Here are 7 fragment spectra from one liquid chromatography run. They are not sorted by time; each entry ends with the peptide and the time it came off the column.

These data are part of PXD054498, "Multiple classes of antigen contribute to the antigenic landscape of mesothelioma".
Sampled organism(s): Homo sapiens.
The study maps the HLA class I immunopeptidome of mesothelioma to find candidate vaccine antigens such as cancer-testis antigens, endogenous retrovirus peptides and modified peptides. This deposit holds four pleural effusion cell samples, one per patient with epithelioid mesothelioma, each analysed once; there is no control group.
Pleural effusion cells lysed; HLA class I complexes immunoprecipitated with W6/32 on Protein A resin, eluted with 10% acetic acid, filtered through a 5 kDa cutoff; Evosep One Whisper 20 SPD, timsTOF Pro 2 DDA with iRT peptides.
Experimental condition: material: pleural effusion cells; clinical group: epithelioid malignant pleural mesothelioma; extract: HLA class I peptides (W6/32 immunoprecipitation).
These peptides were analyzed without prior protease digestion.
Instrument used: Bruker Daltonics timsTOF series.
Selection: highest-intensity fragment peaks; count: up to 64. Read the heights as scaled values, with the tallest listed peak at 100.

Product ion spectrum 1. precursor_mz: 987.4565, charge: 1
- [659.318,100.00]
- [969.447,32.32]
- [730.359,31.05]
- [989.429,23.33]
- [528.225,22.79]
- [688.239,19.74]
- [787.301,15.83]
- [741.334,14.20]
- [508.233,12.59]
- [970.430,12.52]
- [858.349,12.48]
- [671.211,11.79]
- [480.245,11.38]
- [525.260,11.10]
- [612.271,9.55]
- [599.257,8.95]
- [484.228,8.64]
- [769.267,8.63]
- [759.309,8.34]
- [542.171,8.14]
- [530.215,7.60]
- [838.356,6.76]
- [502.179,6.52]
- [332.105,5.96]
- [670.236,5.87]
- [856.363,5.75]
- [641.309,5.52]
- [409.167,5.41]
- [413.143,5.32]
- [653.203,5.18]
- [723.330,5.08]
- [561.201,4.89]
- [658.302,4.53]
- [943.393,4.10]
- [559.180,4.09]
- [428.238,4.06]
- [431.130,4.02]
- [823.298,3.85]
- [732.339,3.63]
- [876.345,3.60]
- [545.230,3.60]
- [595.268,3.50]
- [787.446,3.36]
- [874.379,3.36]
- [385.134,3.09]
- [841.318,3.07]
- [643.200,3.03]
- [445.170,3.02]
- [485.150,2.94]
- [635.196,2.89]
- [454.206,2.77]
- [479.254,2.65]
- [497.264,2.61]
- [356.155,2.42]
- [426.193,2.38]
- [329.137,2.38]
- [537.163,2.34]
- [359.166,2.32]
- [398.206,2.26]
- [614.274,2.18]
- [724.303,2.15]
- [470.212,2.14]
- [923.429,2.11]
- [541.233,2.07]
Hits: {"QEAPVSEDL": "very strong, 99%"}
Ion assignments:
- 659.318: y6
- 730.359: y7
- 329.137: b3
- 426.193: b4
- 525.260: b5
- 741.334: b7
- 856.363: b8
- 641.309: y6-H2O
- 409.167: b4-NH3
- 508.233: b5-NH3
- 595.268: b6-NH3
- 723.330: b7-H2O
- 724.303: b7-NH3
- 838.356: b8-H2O
- 398.206: a4
- 497.264: a5
- 969.447: precursor-H2O
- 970.430: precursor-NH3
- 332.105: internal-SED
- 528.225: internal-PVSED
RT: 20.3 min

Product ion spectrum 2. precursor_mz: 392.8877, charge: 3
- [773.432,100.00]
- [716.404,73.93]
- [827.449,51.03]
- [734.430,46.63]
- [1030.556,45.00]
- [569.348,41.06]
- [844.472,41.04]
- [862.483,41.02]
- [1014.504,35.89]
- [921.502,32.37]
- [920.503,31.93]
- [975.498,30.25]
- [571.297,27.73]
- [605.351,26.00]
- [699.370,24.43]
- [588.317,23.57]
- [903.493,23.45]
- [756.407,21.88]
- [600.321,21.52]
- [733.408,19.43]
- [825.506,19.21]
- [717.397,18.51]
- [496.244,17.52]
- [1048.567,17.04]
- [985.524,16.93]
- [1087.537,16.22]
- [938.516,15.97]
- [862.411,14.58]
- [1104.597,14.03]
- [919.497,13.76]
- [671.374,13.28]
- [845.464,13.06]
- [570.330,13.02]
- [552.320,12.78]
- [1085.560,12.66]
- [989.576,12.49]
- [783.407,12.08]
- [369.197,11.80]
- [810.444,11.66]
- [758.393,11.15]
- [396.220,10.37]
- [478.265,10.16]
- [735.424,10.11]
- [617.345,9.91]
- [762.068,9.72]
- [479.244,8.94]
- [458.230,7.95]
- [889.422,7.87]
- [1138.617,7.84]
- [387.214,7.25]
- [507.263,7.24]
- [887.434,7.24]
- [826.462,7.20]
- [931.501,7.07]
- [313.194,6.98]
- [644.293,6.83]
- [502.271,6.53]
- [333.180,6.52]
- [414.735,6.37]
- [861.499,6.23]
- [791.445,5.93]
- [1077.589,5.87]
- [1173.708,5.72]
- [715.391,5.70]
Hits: {"KQFGVRQKW": "very strong, 99%"}
Ion assignments:
- 333.180: y2
- 617.345: y4
- 773.432: y6
- 387.214: y6++
- 920.503: y7
- 1048.567: y8
- 716.404: b6
- 844.472: b7
- 600.321: y4-NH3
- 756.407: y6-NH3
- 903.493: y7-NH3
- 699.370: b6-NH3
- 826.462: b7-H2O
- 827.449: b7-NH3
- 478.265: b8-NH3++
- 313.194: internal-GVR
- 717.397: b6 iso1
- 845.464: b7 iso1
- 921.502: y7 iso1
RT: 14.1 min

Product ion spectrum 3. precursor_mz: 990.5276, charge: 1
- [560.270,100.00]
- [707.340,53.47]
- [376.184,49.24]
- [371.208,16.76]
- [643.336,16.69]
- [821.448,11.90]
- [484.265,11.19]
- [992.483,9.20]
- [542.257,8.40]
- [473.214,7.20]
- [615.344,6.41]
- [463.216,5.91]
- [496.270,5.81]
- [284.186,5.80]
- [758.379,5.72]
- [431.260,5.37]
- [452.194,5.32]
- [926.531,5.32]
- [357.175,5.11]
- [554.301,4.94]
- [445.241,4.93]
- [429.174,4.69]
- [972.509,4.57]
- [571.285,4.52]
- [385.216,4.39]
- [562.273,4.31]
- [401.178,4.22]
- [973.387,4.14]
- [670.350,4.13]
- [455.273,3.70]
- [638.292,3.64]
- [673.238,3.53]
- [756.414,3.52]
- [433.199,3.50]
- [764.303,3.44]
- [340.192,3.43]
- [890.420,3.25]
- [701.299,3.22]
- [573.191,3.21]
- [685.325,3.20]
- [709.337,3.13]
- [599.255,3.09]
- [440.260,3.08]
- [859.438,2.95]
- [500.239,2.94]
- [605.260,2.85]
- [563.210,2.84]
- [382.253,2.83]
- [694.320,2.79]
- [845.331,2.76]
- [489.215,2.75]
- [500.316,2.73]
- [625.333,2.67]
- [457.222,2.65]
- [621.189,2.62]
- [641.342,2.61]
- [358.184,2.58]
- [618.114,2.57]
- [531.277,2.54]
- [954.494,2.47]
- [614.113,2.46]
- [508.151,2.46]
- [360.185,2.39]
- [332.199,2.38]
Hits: {"VAIFPSPM(+15.99)L": "very strong, 98%"}
Ion assignments:
- 376.184: y3
- 463.216: y4
- 560.270: y5
- 707.340: y6
- 284.186: b3
- 431.260: b4
- 615.344: b6
- 859.438: b8
- 496.270: y5-CH4SO
- 542.257: y5-H2O
- 643.336: y6-CH4SO
- 756.414: y7-CH4SO
- 926.531: precursor-CH4SO
- 972.509: precursor-H2O
- 332.199: internal-AIF
- 429.174: internal-PSPM(+15.99)
- 445.241: internal-IFPS
RT: 51.5 min

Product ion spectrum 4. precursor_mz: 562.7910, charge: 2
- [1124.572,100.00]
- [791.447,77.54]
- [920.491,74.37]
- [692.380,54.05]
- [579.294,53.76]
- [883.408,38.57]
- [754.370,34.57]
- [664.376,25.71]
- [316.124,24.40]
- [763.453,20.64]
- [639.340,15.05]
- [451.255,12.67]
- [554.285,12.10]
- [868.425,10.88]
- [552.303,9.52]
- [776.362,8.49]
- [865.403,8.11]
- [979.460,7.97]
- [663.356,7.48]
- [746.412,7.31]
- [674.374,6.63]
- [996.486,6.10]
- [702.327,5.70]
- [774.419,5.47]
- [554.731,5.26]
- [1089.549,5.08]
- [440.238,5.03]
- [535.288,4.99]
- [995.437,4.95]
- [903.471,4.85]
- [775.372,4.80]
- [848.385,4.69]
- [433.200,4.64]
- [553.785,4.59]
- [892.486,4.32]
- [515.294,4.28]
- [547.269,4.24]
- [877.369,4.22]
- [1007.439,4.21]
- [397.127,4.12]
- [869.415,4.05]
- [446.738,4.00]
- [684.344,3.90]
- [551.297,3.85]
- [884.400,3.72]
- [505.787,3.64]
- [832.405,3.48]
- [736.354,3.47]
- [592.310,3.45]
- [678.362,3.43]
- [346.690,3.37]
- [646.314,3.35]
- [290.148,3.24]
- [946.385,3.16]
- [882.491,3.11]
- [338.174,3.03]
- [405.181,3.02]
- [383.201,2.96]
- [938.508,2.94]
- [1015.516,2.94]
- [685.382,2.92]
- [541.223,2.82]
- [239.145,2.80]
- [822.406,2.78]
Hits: {"KQNAHIVEW": "very strong, 99%"}
Ion assignments:
- 433.200: y3
- 754.370: y6
- 868.425: y7
- 996.486: y8
- 579.294: b5
- 290.148: b5++
- 692.380: b6
- 346.690: b6++
- 791.447: b7
- 920.491: b8
- 316.124: y2-H2O
- 736.354: y6-H2O
- 979.460: y8-NH3
- 239.145: b2-H2O
- 674.374: b6-H2O
- 338.174: b6-NH3++
- 774.419: b7-NH3
- 903.471: b8-NH3
- 551.297: a5
- 664.376: a6
- 763.453: a7
- 892.486: a8
- 553.785: precursor-H2O++
- 554.285: precursor-NH3++
- 1124.572: precursor
- 869.415: y7 iso1
RT: 20.0 min

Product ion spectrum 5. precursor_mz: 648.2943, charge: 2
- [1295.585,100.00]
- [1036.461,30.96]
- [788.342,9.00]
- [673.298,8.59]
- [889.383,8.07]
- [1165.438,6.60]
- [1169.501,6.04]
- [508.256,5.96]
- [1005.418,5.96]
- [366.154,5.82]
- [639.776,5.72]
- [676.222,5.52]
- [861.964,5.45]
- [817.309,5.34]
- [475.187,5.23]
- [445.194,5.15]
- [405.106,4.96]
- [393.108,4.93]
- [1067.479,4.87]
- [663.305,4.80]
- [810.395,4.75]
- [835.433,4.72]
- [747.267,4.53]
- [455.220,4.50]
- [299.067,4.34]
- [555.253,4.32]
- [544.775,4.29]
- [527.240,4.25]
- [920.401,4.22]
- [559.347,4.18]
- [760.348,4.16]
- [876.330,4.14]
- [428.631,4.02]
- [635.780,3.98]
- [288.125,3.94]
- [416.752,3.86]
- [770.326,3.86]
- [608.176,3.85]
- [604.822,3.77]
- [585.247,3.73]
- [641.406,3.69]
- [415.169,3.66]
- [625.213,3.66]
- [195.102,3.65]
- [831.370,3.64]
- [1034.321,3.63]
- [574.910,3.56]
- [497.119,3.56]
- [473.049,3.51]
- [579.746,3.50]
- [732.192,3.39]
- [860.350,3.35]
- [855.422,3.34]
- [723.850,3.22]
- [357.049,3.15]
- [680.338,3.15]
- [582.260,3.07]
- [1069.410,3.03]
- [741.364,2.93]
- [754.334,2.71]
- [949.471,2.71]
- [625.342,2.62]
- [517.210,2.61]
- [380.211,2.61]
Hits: {"KMFEHDFRW": "very strong, 99%"}
Ion assignments:
- 508.256: y3
- 760.348: y5
- 889.383: y6
- 445.194: y6++
- 1036.461: y7
- 673.298: b5
- 788.342: b6
- 770.326: b6-H2O
- 639.776: precursor-NH3++
- 1295.585: precursor
RT: 30.5 min

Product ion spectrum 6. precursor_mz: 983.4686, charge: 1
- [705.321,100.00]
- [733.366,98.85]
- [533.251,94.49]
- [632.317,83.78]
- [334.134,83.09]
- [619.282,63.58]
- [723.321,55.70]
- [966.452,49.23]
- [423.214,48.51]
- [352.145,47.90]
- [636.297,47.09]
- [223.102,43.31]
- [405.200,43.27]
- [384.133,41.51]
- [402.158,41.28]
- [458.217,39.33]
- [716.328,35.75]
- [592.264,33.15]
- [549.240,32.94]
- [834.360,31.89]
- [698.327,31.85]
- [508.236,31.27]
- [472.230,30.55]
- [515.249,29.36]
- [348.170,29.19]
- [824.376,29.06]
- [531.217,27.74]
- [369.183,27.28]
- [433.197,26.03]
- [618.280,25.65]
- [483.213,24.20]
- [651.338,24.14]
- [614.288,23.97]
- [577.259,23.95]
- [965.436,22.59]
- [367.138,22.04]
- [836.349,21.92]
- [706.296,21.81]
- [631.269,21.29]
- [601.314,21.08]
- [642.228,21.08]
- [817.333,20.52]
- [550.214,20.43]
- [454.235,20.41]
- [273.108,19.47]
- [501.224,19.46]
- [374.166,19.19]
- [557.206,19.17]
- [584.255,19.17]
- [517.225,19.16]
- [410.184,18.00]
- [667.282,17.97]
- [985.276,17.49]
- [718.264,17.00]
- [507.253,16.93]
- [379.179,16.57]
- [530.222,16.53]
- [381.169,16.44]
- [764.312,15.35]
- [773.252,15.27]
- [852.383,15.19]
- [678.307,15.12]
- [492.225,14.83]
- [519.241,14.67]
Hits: {"SYTVGQSEL": "very strong, 99%"}
Ion assignments:
- 348.170: y3
- 533.251: y5
- 632.317: y6
- 733.366: y7
- 352.145: b3
- 508.236: b5
- 636.297: b6
- 723.321: b7
- 458.217: y4-H2O
- 515.249: y5-H2O
- 716.328: y7-NH3
- 433.197: b4-H2O
- 618.280: b6-H2O
- 705.321: b7-H2O
- 706.296: b7-NH3
- 834.360: b8-H2O
- 223.102: a2
- 965.436: precursor-H2O
- 402.158: internal-GQSE
RT: 21.6 min

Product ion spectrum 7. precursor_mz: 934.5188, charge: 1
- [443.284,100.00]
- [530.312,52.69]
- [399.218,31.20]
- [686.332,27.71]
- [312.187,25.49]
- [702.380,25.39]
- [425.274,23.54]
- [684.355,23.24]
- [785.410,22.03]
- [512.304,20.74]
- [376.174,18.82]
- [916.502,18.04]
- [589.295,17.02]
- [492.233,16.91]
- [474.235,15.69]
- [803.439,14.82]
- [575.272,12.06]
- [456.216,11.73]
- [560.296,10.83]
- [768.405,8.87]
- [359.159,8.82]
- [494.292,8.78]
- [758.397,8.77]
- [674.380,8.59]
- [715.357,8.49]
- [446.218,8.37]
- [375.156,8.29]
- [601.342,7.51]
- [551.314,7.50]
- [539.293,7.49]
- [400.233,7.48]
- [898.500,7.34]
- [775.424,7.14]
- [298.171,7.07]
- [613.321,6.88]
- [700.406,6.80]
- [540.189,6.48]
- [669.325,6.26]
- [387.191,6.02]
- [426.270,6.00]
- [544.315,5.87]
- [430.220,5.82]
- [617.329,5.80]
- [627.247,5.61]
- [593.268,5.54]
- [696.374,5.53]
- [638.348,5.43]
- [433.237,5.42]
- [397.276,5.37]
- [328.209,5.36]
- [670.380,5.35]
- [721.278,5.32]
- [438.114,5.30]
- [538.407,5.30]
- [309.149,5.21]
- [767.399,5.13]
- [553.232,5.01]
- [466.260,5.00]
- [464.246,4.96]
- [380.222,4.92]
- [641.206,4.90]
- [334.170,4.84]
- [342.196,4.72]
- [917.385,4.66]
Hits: {"FSVASPLTL": "very strong, 99%"}
Ion assignments:
- 443.284: y4
- 530.312: y5
- 601.342: y6
- 700.406: y7
- 334.170: b3
- 492.233: b5
- 589.295: b6
- 702.380: b7
- 803.439: b8
- 425.274: y4-H2O
- 512.304: y5-H2O
- 387.191: b4-H2O
- 474.235: b5-H2O
- 684.355: b7-H2O
- 785.410: b8-H2O
- 464.246: a5
- 674.380: a7
- 775.424: a8
- 916.502: precursor-H2O
- 298.171: internal-SPL
- 312.187: internal-PLT
- 399.218: internal-SPLT
- 426.270: y4-H2O iso1
RT: 52.5 min